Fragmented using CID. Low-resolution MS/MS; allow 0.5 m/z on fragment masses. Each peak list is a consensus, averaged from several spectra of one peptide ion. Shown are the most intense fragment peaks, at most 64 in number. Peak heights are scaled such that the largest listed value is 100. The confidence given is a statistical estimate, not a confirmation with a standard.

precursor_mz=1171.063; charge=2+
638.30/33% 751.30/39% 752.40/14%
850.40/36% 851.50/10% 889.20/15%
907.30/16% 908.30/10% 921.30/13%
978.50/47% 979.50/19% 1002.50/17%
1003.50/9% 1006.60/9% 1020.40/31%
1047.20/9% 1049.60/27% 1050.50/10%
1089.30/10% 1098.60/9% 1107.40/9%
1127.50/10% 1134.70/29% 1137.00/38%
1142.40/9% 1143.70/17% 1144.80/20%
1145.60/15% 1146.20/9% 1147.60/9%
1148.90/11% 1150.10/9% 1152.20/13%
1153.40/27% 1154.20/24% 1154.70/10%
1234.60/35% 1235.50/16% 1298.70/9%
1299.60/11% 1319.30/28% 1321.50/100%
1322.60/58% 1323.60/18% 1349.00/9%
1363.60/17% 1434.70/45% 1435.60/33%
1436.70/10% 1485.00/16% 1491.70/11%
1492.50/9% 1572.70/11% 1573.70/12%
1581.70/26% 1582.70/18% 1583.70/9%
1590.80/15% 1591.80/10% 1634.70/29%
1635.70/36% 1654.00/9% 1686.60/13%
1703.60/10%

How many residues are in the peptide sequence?
Number of residues: 22.

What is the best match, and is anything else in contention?
- LTDDDEAFLSANAGAVLSQFEK, probability 99%

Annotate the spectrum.
| m/z | ion |
|---|---|
| 638.30 | y5+ |
| 751.30 | y6+ |
| 752.40 | y6+ isotope |
| 850.40 | y7+ |
| 851.50 | y7+ isotope |
| 907.30 | b8+ |
| 908.30 | b8+ isotope |
| 978.50 | y9+ |
| 979.50 | y9+ isotope |
| 1006.60 | y19++ |
| 1020.40 | b9+ |
| 1049.60 | y10+ |
| 1050.50 | y10+ isotope |
| 1107.40 | b10+ |
| 1234.60 | y12+ |
| 1235.50 | y12+ isotope |
| 1321.50 | y13+ |
| 1322.60 | y13+ isotope |
| 1363.60 | b13+ |
| 1434.70 | y14+ |
| 1435.60 | y14+ isotope |
| 1491.70 | b15+ |
| 1492.50 | b15+ isotope |
| 1572.70 | b16-H2O+ |
| 1573.70 | b16-NH3+ |
| 1581.70 | y15+ |
| 1582.70 | y15+ isotope |
| 1590.80 | b16+ |
| 1591.80 | b16+ isotope |

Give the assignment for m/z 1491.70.
The ion b15+ gives the peak at m/z 1491.70; it corresponds to the first 15 residues (LTDDDEAFLSANAGA), charge 1+.

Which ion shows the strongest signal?
m/z: 1321.50 | Ion: y13+ | Description: the last 13 residues (SANAGAVLSQFEK), charge 1+